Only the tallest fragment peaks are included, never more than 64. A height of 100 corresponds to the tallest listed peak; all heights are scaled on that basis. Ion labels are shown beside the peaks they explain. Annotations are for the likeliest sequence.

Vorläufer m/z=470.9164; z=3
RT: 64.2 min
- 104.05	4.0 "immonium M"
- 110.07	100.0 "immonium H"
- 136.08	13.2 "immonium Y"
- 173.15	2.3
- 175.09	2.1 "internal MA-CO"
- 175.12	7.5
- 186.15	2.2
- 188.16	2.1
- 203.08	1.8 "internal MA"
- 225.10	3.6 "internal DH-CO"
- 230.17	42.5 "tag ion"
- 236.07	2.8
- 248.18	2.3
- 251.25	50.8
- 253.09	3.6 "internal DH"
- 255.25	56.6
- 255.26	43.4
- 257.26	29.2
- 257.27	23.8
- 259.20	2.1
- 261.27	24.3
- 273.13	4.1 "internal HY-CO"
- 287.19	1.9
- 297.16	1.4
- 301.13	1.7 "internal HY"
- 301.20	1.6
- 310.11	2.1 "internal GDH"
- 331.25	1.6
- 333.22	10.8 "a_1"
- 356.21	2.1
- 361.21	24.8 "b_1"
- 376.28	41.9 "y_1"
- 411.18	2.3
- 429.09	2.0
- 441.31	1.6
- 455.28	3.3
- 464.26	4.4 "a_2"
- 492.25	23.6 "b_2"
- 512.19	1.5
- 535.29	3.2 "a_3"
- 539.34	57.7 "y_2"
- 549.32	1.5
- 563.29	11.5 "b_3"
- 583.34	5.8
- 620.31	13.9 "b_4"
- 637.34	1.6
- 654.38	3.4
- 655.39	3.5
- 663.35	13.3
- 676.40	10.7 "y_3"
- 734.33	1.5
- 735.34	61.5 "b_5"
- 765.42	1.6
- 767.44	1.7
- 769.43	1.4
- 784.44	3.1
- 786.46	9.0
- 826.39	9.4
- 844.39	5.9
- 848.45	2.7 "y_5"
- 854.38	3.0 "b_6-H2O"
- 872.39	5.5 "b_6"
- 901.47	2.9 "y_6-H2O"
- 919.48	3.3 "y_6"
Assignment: (+229.16)-MMAGDHYK(+229.16)
Certainty: 0.99
Chemical formula: C56[13C]8H101N13[15N]2O16S2 | Theoretical neutral mass: 1409.7201 Da | Precursor error: +5.1 ppm | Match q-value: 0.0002 | From protein: protein deglycase (A0A3Q2CVU6) | Taxon: Cyprinodon variegatus | Precursor neutral mass: 1409.727 Da

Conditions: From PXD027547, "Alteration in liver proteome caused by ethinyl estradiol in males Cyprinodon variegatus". The sample comes from Cyprinodon variegatus. Sample details: run type: fraction series; material: liver; sex: male; TMT mix: 5 ethinyl estradiol 100 ng/L pools and 5 solvent control (DMSO) pools; time: 7 days exposure. Proteins were proteolysed with trypsin. Recorded on LTQ Orbitrap Elite.